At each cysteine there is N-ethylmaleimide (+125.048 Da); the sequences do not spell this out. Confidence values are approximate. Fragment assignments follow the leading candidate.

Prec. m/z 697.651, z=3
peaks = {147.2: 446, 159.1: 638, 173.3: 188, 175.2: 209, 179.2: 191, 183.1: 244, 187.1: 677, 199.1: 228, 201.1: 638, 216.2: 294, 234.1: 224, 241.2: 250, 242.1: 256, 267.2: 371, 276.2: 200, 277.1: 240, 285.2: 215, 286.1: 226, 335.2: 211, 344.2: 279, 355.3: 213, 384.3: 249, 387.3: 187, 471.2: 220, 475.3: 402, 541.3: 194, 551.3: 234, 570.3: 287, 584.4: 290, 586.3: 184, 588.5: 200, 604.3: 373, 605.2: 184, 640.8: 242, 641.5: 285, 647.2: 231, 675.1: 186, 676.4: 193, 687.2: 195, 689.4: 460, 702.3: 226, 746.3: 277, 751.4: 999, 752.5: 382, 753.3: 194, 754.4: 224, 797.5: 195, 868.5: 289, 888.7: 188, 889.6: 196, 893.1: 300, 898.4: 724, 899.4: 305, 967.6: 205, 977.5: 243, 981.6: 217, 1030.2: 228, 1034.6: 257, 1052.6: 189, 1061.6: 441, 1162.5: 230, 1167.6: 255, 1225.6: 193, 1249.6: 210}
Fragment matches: 147.2 -> y1 +K, 276.2 -> y2 +E, 475.3 -> y4 +AQ, 604.3 -> y5 +E, 751.4 -> y6 +F, 898.4 -> y7 +F, 1061.6 -> y8 +Y, 187.1 -> b2 +SV, 286.1 -> b3 +V, 586.3 -> y5-H2O, 355.3 -> b4-H2O, 570.3 -> b6-H2O, 159.1 -> a2, 605.2 -> y5+i, 899.4 -> y7+i
Sequence: SVVSQSVCDYFFEAQEK
Estimated probability: 99%
Mods: only the fixed ones | Calculated mass: 2089.9303 Da | Explained intensity: 34% | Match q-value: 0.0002 | Precursor neutral mass: 2089.931 Da | Order not fixed by the main ion series: S1-V2, S4-D9, A14-Q15

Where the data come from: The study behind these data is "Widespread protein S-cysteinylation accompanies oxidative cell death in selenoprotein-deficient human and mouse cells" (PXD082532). Species in the dataset: Homo sapiens and Mus musculus. In situ TCA precipitation, lysis with NEM thiol blocking, acetone re-precipitation, in-gel trypsin digestion; C18 nanoLC 130-min gradient, Orbitrap Fusion Lumos with FAIMS (-40/-55/-70 V), DDA with HCD and ion-trap MS2. Sample conditions: extract: in-gel tryptic digest. The digest was prepared with trypsin. These are HCD spectra acquired on Orbitrap Fusion Lumos. Fragment m/z values are accurate only to about 0.5.